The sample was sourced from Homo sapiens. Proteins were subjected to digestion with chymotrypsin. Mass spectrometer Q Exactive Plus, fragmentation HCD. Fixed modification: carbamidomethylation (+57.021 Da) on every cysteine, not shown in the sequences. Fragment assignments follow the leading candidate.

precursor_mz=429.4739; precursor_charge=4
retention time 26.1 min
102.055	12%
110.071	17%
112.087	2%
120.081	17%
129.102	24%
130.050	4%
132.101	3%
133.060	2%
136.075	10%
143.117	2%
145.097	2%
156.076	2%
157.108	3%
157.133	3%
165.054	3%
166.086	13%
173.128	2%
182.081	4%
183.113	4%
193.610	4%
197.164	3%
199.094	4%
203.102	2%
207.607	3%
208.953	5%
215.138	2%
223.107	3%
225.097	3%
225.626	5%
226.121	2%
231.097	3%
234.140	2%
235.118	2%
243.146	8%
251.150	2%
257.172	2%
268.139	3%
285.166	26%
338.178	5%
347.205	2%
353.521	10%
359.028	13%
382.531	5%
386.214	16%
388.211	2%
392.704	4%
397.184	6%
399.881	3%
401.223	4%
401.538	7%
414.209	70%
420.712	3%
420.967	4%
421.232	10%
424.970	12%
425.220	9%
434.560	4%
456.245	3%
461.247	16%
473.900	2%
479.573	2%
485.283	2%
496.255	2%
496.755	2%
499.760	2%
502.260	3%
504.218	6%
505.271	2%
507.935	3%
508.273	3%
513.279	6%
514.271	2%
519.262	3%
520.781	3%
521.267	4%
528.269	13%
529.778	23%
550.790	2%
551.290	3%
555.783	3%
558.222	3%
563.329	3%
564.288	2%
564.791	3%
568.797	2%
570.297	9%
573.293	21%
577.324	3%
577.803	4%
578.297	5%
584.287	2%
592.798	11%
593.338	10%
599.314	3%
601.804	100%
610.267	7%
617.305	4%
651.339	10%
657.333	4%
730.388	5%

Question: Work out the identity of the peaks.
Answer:
102.06	imm(E)
110.07	imm(H)
112.09	imm(R-NH3)
120.08	imm(F)
166.09	y1
199.09	b3-NH3^2+
207.61	b3^2+
225.10	int. SH
257.17	a2
268.14	b2-NH3
285.17	b2
353.52	y9^3+
382.53	y10^3+
386.21	a3
397.18	b3-NH3
401.54	y11^3+
414.21	b3
424.97	precursor-H2O^4+
425.22	precursor-NH3^4+
434.56	y12^3+
461.25	y8^2+
479.57	b13^3+
485.28	a4
496.26	b4-NH3
513.28	b4
521.27	y9-NH3^2+
529.78	y9^2+
564.29	y10-H2O^2+
564.79	y10-H2O^2+ iso1
570.30	b5
573.29	y10^2+
592.80	y11-H2O^2+
593.34	y5
601.80	y11^2+
651.34	y12^2+
657.33	b6

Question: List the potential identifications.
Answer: RQEVGSHGRDTRGIF (0.99)

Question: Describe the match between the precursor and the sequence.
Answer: From the calculated m/z, 429.4738, an error of +0.3 ppm follows.

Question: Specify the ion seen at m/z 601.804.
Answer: At m/z 601.804 the ion is y11^2+, which denotes the last 11 residues (GSHGRDTRGIF), charge 2+.

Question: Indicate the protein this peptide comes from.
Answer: Serine--tRNA ligase, cytoplasmic (SARS1, P49591), residues 302 to 316.

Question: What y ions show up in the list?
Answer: y1, y5, y8, y9, y10, y11 and y12.